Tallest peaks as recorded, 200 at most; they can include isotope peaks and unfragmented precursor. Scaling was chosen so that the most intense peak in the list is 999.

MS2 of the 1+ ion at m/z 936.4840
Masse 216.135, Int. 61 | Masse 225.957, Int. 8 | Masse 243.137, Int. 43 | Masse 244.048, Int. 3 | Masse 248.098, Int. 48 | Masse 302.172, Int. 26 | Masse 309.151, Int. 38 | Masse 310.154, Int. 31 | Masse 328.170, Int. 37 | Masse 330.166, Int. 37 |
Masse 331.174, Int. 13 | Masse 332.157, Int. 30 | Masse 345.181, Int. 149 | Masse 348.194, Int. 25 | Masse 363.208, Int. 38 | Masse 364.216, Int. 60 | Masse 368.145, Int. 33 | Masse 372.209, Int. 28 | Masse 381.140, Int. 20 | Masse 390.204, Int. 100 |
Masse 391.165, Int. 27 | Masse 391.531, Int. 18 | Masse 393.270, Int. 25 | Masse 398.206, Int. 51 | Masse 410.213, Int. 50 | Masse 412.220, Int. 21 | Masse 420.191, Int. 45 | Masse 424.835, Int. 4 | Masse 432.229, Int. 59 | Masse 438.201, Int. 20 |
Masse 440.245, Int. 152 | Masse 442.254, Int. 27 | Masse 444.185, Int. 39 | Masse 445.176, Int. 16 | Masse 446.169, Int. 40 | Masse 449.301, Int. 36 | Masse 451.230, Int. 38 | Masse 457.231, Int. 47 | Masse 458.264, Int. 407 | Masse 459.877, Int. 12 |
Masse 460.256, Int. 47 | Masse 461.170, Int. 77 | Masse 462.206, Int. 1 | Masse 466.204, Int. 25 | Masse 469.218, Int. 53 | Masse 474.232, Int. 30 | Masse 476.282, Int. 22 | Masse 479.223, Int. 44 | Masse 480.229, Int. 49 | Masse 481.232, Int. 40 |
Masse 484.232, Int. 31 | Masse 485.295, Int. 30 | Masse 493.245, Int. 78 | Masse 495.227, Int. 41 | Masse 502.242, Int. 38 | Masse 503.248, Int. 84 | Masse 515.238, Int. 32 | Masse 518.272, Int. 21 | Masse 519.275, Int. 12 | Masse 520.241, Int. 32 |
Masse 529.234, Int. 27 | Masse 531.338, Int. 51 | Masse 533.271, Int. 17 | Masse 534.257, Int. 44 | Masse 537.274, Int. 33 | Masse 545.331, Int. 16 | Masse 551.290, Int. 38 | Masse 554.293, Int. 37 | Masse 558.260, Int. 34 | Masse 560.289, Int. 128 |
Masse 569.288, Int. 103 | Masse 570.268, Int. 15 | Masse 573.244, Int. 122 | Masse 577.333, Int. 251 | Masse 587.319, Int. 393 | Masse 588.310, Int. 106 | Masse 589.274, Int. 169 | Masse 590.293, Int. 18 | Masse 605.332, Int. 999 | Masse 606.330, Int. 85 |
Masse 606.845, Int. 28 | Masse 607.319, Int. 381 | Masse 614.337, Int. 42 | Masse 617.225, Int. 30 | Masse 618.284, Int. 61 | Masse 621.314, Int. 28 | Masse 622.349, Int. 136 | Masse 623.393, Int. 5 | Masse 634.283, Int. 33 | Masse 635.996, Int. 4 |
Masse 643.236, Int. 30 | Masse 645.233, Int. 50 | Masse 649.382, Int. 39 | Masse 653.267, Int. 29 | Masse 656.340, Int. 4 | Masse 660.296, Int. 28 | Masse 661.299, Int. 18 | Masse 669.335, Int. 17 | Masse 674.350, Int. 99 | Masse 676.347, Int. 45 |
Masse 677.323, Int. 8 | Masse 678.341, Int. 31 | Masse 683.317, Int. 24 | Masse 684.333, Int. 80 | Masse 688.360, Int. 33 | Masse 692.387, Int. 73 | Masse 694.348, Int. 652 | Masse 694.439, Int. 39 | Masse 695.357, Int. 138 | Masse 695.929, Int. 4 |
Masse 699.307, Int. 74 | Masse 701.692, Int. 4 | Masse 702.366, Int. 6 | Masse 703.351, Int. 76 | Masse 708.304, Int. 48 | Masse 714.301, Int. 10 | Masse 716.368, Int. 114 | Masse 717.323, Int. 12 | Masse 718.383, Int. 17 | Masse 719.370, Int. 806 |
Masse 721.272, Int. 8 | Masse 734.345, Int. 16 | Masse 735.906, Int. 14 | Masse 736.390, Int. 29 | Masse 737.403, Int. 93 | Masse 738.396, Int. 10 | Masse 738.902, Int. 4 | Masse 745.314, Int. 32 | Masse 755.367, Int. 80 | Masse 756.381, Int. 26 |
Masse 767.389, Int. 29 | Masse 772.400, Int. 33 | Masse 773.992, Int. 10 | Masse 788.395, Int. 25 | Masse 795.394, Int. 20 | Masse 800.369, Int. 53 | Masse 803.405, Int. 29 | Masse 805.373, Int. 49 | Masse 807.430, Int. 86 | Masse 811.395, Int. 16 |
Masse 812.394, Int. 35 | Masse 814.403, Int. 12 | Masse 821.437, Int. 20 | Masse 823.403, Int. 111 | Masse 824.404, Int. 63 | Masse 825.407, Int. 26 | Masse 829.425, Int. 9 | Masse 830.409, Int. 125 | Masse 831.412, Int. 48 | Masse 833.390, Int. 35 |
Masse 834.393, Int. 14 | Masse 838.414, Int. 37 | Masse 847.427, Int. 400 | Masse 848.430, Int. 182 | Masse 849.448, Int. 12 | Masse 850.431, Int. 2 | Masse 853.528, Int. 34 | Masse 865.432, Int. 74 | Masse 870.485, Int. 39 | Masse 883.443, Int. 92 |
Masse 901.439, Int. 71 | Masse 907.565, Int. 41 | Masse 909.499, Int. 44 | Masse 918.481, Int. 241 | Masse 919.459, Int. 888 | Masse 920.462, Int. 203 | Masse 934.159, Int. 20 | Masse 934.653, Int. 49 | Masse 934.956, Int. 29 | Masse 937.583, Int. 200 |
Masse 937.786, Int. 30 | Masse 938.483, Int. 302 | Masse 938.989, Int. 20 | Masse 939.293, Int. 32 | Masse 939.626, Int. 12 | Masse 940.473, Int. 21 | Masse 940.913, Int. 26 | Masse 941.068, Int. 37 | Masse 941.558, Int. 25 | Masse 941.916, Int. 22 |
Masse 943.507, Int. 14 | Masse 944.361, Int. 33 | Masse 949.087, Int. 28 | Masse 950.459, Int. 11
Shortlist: {"IESKFNQA": "confident"}
Modifications: none; Error: +5.8 ppm; Share of listed intensity explained: 55%; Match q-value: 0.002; Protein: DNA-directed RNA polymerase II subunit RPB1 (POLR2A, P24928); Order taken from the database: none
Interpreted peaks: 216.135: SK internal | 243.137: b2 | 302.172: a3 | 330.166: b3 | 331.174: b3 M+1 | 332.157: y3 | 345.181: ESK internal | 363.208: SKF internal | 440.245: b4-18 | 458.264: b4 | 462.206: y4-17 | 479.223: y4 | 518.272: KFNQ internal | 519.275: KFNQ internal M+1 | 577.333: a5 | 587.319: b5-18 | 588.310: b5-17 | 590.293: y5-17 | 605.332: b5 | 606.330: b5 M+1 | 607.319: y5 | 676.347: y6-18 | 677.323: y6-17 | 694.348: y6 | 695.357: y6 M+1 | 719.370: b6 | 805.373: y7-18 | 823.403: y7 | 824.404: y7 M+1 | 825.407: y7 M+2 | 829.425: b7-18 | 830.409: b7-17 | 831.412: b7-17 M+1 | 847.427: b7 | 848.430: b7 M+1 | 918.481: p-18 | 919.459: p-17 | 920.462: p-17 M+1

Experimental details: The sample was obtained from Homo sapiens. Conditions of this sample: material: pancreatic islets; clinical group: non-diabetic donor; treatment: none (untreated); extract: HLA class I-bound peptides (W6/32 immunoprecipitation). There was no protease digestion in this experiment. The instrument used was timsTOF SCP.